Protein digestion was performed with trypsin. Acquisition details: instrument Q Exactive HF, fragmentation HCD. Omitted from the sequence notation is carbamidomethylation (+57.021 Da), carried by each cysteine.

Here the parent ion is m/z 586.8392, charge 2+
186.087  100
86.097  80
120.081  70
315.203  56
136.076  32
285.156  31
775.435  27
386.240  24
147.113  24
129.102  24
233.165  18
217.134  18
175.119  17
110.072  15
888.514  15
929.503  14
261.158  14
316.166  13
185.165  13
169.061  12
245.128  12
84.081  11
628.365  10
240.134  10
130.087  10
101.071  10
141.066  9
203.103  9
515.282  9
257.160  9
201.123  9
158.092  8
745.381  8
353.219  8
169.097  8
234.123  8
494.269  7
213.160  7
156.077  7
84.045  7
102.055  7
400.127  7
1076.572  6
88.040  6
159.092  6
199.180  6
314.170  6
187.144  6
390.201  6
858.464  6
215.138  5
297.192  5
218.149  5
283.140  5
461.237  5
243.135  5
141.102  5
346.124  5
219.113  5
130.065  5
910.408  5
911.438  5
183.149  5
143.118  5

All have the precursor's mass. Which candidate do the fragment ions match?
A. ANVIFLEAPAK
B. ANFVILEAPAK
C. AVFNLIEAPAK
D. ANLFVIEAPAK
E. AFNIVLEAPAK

Result: A, ANVIFLEAPAK.

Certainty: confident
Annotated peaks: 84.05 (imm(E-H2O)), 84.08 (imm(K-NH3)), 86.10 (imm(L/I)), 102.06 (imm(E)), 120.08 (imm(F)), 129.10 (y1-H2O), 130.09 (y1-NH3), 141.10 (int. AP-CO), 147.11 (y1), 158.09 (a2), 169.06 (b2-NH3), 169.10 (int. AP), 185.17 (int. VI-CO), 186.09 (b2), 201.12 (y2-NH3), 213.16 (int. VI), 215.14 (int. LE-CO), 218.15 (y2), 233.17 (int. IF-CO), 240.13 (int. APA), 243.14 (int. LE), 257.16 (a3), 261.16 (int. IF), 285.16 (b3), 297.19 (y3-H2O), 314.17 (int. LEA), 315.20 (y3), 386.24 (y4), 390.20 (int. FLE), 461.24 (int. FLEA), 515.28 (y5), 628.37 (y6), 775.44 (y7), 888.51 (y8)